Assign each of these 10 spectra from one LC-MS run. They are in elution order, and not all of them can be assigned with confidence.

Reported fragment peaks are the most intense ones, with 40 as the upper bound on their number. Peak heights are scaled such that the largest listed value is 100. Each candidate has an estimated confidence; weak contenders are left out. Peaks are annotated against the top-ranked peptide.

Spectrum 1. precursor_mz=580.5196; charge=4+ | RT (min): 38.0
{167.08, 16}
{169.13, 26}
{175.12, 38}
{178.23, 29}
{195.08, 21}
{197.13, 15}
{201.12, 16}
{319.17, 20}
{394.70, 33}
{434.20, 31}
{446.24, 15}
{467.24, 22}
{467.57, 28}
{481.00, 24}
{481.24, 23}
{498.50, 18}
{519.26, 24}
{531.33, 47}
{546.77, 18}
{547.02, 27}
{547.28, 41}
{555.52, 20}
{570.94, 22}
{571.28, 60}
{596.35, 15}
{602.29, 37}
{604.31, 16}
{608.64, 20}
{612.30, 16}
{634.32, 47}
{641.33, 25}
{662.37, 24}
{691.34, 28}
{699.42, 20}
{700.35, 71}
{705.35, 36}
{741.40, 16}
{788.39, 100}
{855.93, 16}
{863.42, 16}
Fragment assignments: y1 = 175.12 | y7^2+ = 394.70 | y12^3+ = 467.24 | y12^3+ M+1 = 467.57 | y17^4+ = 481.00 | y15^3+ = 570.94 | y15^3+ M+1 = 571.28 | y10^2+ = 602.29 | y5 = 604.31 | y16^3+ = 608.64 | y6 = 691.34 | y12^2+ = 700.35 | y7 = 788.39
Candidate: ETS[Phospho]PISSHPVTWQPSKEGDR isolated at M+1 (70%) or ET[Phospho]SPISSHPVTWQPSKEGDR isolated at M+1 (10%) or ETSPIS[Phospho]SHPVTWQPSKEGDR isolated at M+1 (5%)
The site of the modification is ambiguous.

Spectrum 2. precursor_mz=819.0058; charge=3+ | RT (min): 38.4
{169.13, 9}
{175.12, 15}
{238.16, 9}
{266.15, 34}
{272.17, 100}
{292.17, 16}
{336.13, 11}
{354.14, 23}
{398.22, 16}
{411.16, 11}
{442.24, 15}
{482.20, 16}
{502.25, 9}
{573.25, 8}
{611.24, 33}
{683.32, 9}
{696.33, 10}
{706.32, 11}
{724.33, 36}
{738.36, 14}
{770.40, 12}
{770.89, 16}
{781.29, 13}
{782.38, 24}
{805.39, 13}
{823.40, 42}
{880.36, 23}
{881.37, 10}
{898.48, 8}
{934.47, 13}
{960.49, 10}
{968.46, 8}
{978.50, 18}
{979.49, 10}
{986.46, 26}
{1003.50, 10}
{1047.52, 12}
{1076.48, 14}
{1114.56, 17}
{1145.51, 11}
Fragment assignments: y1 = 175.12 | y2 = 272.17 | internal YK = 292.17 | b3-H2O = 336.13 | b3 = 354.14 | b4 = 411.16 | y4-H3PO4 = 442.24 | b5 = 482.20 | b6 = 611.24 | a7 = 696.33 | b7-H2O = 706.32 | b7 = 724.33 | y7-H3PO4 = 781.29 | b8-H2O = 805.39 | b8 = 823.40 | y8-H3PO4 = 880.36 | b9-H2O = 968.46 | b9 = 986.46 | y10-H3PO4 = 1076.48 | b10 = 1114.56
Candidate: TDHGAEIVYKS[Phospho]PVVS[Phospho]GDTS[Phospho]PR (90%)

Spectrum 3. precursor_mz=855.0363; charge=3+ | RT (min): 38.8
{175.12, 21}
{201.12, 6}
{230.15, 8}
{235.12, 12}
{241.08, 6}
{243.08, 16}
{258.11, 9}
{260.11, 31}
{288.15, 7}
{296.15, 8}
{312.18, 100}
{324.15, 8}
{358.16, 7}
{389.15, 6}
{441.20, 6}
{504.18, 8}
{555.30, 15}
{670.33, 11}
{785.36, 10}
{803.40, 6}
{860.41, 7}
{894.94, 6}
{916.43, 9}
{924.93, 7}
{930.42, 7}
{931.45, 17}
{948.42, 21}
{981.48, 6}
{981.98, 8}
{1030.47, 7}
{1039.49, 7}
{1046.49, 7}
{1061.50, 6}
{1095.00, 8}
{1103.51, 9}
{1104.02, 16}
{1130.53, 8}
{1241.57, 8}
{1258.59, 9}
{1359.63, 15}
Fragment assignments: y1 = 175.12 | internal SI = 201.12 | internal TK = 230.15 | b2-NH3 = 243.08 | internal QE = 258.11 | b2 = 260.11 | y2 = 312.18 | internal EDI = 358.16 | b3 = 389.15 | b4 = 504.18 | y4 = 555.30 | y5 = 670.33 | y6 = 785.36 | y16^2+ = 1030.47
Candidate: MQEDIEMTKTQSIY[Phospho]DDKN[Deamidated]HR (75%)

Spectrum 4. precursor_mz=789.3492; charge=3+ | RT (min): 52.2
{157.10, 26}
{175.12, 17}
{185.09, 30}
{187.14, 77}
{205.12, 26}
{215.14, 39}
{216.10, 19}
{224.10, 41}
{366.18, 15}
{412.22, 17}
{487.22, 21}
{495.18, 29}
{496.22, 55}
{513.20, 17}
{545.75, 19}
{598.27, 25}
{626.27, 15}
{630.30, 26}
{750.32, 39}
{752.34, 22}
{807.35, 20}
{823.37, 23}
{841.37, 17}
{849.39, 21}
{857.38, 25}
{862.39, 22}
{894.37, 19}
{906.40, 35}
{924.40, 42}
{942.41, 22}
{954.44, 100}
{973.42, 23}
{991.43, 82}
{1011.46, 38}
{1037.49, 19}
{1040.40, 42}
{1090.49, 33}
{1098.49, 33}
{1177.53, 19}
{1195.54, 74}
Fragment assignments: internal PS-CO = 157.10 | internal PS = 185.09 | a2 = 187.14 | y2 = 205.12 | b2 = 215.14 | internal QS = 216.10 | b4-H3PO4 = 412.22 | y12^2+ = 598.27 | y8 = 857.38 | b19-H2O^2+ = 942.41 | y9 = 954.44 | y10 = 1011.46 | b10-H2O = 1040.40 | y11 = 1098.49 | y12-H2O = 1177.53 | y12 = 1195.54
Candidate: TLS[Phospho]QSSESGTLPSGPPGHTMEVS (25%) or TLSQSS[Phospho]ESGTLPSGPPGHTMEVS (25%) or TLSQSSES[Phospho]GTLPSGPPGHTMEVS (20%) or TLSQS[Phospho]SESGTLPSGPPGHTMEVS (15%)
The site of the modification is ambiguous.

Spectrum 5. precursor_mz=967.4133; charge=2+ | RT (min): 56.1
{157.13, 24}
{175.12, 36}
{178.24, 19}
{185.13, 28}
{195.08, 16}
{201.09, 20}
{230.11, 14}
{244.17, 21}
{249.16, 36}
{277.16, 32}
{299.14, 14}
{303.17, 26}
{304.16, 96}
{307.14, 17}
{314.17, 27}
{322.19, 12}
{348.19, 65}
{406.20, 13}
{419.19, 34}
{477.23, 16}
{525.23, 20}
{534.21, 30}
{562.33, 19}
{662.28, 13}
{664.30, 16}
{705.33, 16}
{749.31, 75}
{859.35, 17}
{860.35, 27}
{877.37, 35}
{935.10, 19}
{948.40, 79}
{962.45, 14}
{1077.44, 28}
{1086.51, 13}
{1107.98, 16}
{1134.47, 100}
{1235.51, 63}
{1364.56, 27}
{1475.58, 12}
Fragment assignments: y1 = 175.12 | internal EA = 201.09 | internal TQ = 230.11 | y2 = 304.16 | y3 = 419.19 | y4 = 534.21 | y5 = 662.28 | y6 = 749.31 | y7-H2O = 859.35 | y7 = 877.37 | y8 = 948.40 | y9 = 1077.44 | y10 = 1134.47 | y11 = 1235.51 | y12 = 1364.56 | y13-NH3 = 1475.58
Candidate: GVSPTQETGEAQSQDDER (90%)

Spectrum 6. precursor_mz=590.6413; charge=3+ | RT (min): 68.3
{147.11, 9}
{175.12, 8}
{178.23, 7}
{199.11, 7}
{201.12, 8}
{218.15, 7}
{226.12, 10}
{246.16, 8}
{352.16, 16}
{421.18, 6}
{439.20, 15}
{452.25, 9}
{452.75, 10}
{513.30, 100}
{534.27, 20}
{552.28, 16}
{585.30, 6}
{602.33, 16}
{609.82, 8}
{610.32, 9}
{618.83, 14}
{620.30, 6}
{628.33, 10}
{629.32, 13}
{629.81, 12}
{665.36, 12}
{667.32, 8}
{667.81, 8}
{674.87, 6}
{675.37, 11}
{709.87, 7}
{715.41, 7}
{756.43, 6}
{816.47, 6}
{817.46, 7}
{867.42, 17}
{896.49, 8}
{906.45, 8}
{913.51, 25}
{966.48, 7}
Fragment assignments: y1 = 147.11 | internal PT = 199.11 | y2-NH3 = 201.12 | y2 = 218.15 | b3 = 352.16 | b4-H2O = 421.18 | b4 = 439.20 | y8^2+ = 452.25 | y8^2+ M+1 = 452.75 | y5 = 513.30 | b5-H2O = 534.27 | b5 = 552.28 | y11^2+ = 609.82 | y6-H2O = 610.32 | b11-H2O^2+ = 620.30 | y6 = 628.33 | b6 = 665.36 | y13^2+ = 709.87 | y7 = 756.43 | b8 = 867.42
Candidate: [Formyl]-SVHSLISDFKDPPTAK (90%)

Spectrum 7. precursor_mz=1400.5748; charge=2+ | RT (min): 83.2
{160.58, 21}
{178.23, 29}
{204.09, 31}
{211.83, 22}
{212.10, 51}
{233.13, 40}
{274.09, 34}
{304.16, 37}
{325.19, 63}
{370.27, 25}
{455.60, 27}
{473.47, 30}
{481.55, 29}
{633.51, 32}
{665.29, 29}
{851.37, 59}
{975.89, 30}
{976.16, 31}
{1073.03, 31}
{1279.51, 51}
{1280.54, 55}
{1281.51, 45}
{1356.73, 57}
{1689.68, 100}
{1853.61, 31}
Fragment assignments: y2 = 304.16 | y5 = 665.29 | y6 = 851.37 | y10 = 1279.51
Candidate: YTPYPNLYPDQS[Phospho]PSEDWTMEER isolated at M+2 (50%)

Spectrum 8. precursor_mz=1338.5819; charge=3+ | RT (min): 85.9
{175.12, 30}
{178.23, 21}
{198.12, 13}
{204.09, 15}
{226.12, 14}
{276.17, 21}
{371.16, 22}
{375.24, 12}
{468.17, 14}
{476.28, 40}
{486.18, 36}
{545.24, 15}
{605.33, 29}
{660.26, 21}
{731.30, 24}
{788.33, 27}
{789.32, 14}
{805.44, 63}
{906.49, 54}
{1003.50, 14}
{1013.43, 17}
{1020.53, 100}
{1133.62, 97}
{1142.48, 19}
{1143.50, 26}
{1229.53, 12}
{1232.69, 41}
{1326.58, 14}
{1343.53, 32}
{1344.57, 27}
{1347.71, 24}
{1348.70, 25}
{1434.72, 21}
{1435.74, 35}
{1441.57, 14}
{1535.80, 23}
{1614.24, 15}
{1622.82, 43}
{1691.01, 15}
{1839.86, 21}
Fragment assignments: y1 = 175.12 | b2-H3PO4 = 198.12 | internal PQ = 226.12 | y2 = 276.17 | internal PSAD = 371.16 | y3 = 375.24 | y4 = 476.28 | internal PSADD = 486.18 | b5-H3PO4 = 545.24 | y5 = 605.33 | b6-H3PO4 = 660.26 | b7-H3PO4 = 731.30 | b8-H3PO4 = 788.33 | y7 = 805.44 | y8 = 906.49 | y9-NH3 = 1003.50 | b10-H3PO4 = 1013.43 | y9 = 1020.53 | y10 = 1133.62 | b11-H3PO4 = 1142.48 | y11 = 1232.69 | y12 = 1347.71 | y14 = 1535.80 | y15 = 1622.82
Candidate: KS[Phospho]MSEDAGPQESNPSADDFTSESTSDVLNTSLETVTR isolated at M+1 (65%) or KSMS[Phospho]EDAGPQESNPSADDFTSESTSDVLNTSLETVTR isolated at M+1 (30%)
The site of the modification is ambiguous.

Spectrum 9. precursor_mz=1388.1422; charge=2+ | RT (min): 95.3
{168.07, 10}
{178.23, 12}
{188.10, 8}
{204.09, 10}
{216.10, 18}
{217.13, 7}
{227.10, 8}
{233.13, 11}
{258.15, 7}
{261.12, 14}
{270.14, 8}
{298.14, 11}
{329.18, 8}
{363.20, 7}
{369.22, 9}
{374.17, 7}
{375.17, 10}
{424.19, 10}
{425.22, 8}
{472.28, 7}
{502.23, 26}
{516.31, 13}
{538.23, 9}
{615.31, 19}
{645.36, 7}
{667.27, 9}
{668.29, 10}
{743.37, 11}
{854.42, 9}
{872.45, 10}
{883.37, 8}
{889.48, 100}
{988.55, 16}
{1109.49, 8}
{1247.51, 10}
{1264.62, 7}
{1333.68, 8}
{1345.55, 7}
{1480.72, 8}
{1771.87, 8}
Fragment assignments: a2 = 188.10 | b2 = 216.10 | internal PY-CO = 233.13 | y2-NH3 = 258.15 | internal PY = 261.12 | b3 = 329.18 | internal PFE = 374.17 | internal NPY = 375.17 | internal PYY = 424.19 | b4-H2O = 425.22 | internal PFEQ = 502.23 | y4 = 516.31 | internal NPYY = 538.23 | internal PFEQI = 615.31 | y5 = 645.36 | internal PFEQIQ = 743.37 | y7-NH3 = 872.45 | y7 = 889.48 | y8 = 988.55 | b9 = 1109.49 | y11-H3PO4 = 1333.68
Candidate: NTLNPYYNESFS[Phospho]FEVPFEQIQK isolated at M+1 (80%) or NTLNPYYNES[Phospho]FSFEVPFEQIQK isolated at M+1 (10%)
The site of the modification is ambiguous.

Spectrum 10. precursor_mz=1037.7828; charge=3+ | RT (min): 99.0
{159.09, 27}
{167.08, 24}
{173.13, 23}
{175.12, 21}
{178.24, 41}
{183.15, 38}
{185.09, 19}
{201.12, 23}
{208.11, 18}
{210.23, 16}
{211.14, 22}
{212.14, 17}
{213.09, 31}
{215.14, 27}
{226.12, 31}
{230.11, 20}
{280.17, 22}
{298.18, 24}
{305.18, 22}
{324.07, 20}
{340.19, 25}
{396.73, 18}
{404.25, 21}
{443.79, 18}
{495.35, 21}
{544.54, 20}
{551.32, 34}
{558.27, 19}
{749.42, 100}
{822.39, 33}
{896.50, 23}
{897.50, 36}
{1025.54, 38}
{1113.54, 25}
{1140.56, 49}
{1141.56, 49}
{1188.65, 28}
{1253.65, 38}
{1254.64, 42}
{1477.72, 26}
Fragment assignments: y2-NH3 = 201.12 | b2-CH4SO = 212.14 | y3 = 305.18 | internal PIE = 340.19 | y4 = 404.25 | y5 = 551.32 | y7 = 749.42 | y8 = 896.50 | y8 M+1 = 897.50 | y9 = 1025.54 | y10 = 1140.56 | y10 M+1 = 1141.56 | y11 = 1253.65
Candidate: M[Oxidation]KES[Phospho]ETFSDSS[Phospho]PIEIIDEFPTFVSAK isolated at M+1 (20%) or M[Oxidation]KESETFS[Phospho]DSS[Phospho]PIEIIDEFPTFVSAK isolated at M+1 (15%) or M[Oxidation]KESET[Phospho]FSDSS[Phospho]PIEIIDEFPTFVSAK isolated at M+1 (15%) or M[Oxidation]KESETFSDS[Phospho]S[Phospho]PIEIIDEFPTFVSAK isolated at M+1 (10%)
The site of the modification is ambiguous.

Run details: Sample source (organism): Mus musculus. Recorded for this sample: strain: C57; material: sensorimotor cortex homogenate; treatment: monomeric alpha-synuclein (control); time: 3 months post-injection; extract: phosphopeptide enrichment (PolyMAC). Proteolysis: trypsin. Instrument: Orbitrap Fusion Lumos; fragmentation: HCD.